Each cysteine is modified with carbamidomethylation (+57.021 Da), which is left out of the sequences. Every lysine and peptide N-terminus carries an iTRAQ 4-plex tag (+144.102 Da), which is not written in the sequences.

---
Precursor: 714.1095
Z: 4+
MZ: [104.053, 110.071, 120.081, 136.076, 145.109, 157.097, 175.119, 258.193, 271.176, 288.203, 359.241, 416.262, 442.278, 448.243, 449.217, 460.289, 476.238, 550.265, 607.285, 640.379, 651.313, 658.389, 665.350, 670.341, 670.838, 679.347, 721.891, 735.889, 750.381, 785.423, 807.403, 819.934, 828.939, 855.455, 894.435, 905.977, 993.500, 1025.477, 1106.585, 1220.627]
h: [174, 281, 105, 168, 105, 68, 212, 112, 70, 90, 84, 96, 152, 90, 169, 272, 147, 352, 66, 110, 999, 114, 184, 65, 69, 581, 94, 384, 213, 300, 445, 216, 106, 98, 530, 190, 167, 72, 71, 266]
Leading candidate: no confident match
Observed mass: 2852.409 Da

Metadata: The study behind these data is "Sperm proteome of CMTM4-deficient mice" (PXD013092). Organism(s): Mus musculus. The protein sample was treated with trypsin for digestion. Data acquired on Q Exactive.